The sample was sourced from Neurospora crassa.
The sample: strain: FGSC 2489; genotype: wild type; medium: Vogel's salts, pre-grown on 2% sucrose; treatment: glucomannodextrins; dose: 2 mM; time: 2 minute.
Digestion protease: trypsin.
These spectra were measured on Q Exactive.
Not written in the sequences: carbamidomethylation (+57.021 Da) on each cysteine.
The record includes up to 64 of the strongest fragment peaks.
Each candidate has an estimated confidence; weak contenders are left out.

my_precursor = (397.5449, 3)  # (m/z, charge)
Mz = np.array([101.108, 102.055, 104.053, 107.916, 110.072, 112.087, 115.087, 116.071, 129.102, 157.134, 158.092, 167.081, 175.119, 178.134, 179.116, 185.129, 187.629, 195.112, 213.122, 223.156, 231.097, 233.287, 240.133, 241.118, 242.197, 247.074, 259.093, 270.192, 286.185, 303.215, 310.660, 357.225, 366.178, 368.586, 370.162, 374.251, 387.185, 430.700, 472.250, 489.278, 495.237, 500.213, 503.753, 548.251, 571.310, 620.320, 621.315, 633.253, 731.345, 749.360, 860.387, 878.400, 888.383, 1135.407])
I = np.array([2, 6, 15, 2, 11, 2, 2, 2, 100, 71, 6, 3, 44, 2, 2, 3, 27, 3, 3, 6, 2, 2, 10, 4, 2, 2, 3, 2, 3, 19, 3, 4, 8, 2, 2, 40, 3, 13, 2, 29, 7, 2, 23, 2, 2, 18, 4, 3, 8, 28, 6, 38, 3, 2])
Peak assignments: a2 157.134, y1 175.119, y3 374.251, y7 878.400, y4 489.278, y6 749.360, y3^2 187.629, y8^2 503.753, y2 303.215, y5 620.320, imm. M 104.053, y7-H2O^2 430.700, y6-H2O 731.345, y6-H2O^2 366.178, y8-NH3^2 495.237, imm. E 102.055, y7-H2O 860.387, y1-NH3 158.092, y3-NH3 357.225, y2-NH3 286.185, internal EE 259.093, b4-NH3^2 213.122, b2 185.129, internal KEE 387.185, y5^2 310.660, internal EE-CO 231.097, y4-NH3 472.250, imm. R-NH3 112.087, internal MD 247.074, imm. K 101.108, b5 571.310, y3-NH3^2 179.116
Peptide candidates:
- AIKEEMDAKR, probability 0.99
Modified residues: none
Molecular formula: C49H87N15O17S
Monoisotopic mass: 1189.6125 Da
Intensity explained: 72%
Bond coverage: 8 of 9
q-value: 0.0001
Source protein: Ribosomal protein L19 (NCU05804, Q7S5N9)
Position in protein: 154-163
Species: Neurospora crassa
Residues whose order the peaks leave open: A1-I2